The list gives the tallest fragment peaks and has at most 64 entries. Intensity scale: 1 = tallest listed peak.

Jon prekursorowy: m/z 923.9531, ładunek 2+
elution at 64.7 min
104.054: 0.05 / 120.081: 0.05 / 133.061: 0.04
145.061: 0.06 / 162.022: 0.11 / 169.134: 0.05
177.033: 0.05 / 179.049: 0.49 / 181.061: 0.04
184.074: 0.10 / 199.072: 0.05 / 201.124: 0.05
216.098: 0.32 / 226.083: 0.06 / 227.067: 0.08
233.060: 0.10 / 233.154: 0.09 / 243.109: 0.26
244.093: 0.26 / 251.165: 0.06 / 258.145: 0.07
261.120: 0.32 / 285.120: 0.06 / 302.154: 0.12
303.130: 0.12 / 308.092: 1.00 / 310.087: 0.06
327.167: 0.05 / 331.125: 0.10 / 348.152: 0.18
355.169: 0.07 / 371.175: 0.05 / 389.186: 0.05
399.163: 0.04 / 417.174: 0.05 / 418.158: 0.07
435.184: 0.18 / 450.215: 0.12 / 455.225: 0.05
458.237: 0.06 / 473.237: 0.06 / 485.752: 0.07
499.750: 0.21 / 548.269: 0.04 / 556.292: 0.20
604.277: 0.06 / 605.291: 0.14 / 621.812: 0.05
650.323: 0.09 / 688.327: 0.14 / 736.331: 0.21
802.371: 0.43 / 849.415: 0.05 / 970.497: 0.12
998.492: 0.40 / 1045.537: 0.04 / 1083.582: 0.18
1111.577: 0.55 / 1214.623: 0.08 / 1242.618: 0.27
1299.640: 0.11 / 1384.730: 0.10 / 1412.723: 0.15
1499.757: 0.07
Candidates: {"(ac)-STARTENPVIMGLSSQN": "99%"}
Elemental formula: C75H127N23O29S | Calculated monoisotopic mass: 1845.8891 Da | Mass error: +1.4 ppm | Matched intensity: 68% | Protein match: Probable ATP-dependent RNA helicase DDX6 (Ddx6, P54823) | Residues: 2-18 | Protein's organism: Mus musculus | Residues the ladder does not order: S1-R4, T5-E6
Matched peaks: 133.061 is y1, 261.120 is y2, 348.152 is y3, 435.184 is y4, 548.269 is y5, 605.291 is y6, 736.331 is y7, 849.415 is y8, 1045.537 is y10, 458.237 is b4, 688.327 is b6, 802.371 is b7, 450.215 is b8²⁺, 998.492 is b9, 499.750 is b9²⁺, 1111.577 is b10, 556.292 is b10²⁺, 1242.618 is b11, 621.812 is b11²⁺, 1299.640 is b12, 650.323 is b12²⁺, 1412.723 is b13, 1499.757 is b14, 243.109 is y2-H2O, 244.093 is y2-NH3, 331.125 is y3-NH3, 417.174 is y4-H2O, 418.158 is y4-NH3, 970.497 is a9, 1083.582 is a10, 1214.623 is a11, 1384.730 is a13, 201.124 is internal-LS, 216.098 is internal-SQ, 258.145 is internal-GLS, 285.120 is internal-SSQ-H2O, 302.154 is internal-IMG, 303.130 is internal-SSQ, 389.186 is internal-MGLS, 104.054 is immonium M

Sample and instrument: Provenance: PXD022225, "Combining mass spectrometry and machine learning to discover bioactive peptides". The biological material was derived from Mus musculus. Note that the peptides were measured with no protease digestion. Tandem mass spectra were obtained by HCD.